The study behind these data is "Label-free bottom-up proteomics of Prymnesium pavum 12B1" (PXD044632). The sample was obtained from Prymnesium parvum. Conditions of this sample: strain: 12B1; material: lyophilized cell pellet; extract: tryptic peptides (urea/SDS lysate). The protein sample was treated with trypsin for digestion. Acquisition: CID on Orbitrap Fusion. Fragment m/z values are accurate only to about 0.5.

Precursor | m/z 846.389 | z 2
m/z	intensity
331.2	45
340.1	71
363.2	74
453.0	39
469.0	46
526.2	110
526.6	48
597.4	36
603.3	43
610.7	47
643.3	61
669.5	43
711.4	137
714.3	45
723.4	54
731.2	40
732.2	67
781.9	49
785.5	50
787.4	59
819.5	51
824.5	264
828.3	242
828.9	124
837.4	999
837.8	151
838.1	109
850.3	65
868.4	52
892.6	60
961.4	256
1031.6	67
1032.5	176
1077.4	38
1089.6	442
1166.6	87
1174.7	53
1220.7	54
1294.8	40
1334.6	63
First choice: EVENMGAHLNAYTSR
P(correct): 0.99
Modifications: none; Molecular formula: C70H110N22O25S; Calculated monoisotopic mass: 1690.7733 Da; Matched intensity: 72%; Bonds covered: 11 of 14; Protein: Mitochondrial-processing peptidase subunit beta (AB1Y20_022992, A0AB34JEX8); Species: Prymnesium parvum; Measured neutral mass: 1690.763 Da
Annotation: 340.1 = b3-H2O, 363.2 = y3, 526.2 = y4, 597.4 = y5, 603.3 = b5, 610.7 = y11^2, 643.3 = b6-NH3, 711.4 = y6, 714.3 = b7-NH3, 723.4 = y13-H2O^2, 731.2 = b7, 781.9 = y14^2, 824.5 = y7, 837.4 = p-H2O^2, 850.3 = b8-H2O, 868.4 = b8, 961.4 = y8, 1032.5 = y9, 1077.4 = b10-H2O, 1089.6 = y10, 1166.6 = b11, 1220.7 = y11, 1334.6 = y12